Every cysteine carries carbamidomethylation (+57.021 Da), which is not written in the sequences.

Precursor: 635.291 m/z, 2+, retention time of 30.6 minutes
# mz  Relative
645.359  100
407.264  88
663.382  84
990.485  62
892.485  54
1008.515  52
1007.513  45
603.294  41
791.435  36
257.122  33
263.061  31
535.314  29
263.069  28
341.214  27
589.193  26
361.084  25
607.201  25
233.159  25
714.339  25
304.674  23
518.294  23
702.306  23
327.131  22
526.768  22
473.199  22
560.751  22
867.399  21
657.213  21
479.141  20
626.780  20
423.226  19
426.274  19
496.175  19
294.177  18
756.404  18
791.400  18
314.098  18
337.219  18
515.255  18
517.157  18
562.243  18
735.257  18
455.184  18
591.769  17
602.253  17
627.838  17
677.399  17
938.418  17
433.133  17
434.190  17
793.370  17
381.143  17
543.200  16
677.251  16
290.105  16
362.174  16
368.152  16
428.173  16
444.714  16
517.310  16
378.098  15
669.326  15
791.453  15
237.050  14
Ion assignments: 294.177 y2 +FK, 407.264 y3 +L, 535.314 y4 +Q, 663.382 y5 +Q, 791.435 y6 +Q, 892.485 y7 +T, 1007.513 y8 +D, 263.069 b2 +DM[Oxidation], 378.098 b3 +D, 479.141 b4 +T, 607.201 b5 +Q, 735.257 b6 +Q, 517.310 y4-H2O, 518.294 y4-NH3, 990.485 y8-NH3, 314.098 b3-CH4SO, 543.200 b5-CH4SO, 589.193 b5-H2O, 603.294 precursor-CH4SO^2+, 626.780 precursor-NH3^2+, 473.199 int(DTQQ), 1008.515 y8 isotope
Leading candidate: DM[Oxidation]DTQQQLFK
Confidence in the match: 99%
Modifications: oxidation on M2 | Explained intensity: 46% | Cleavages seen: 7 of 9 | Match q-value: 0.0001 | Neutral mass: 1268.567 Da

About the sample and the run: Proteolysis: trypsin. Instrument of acquisition: timsTOF Pro.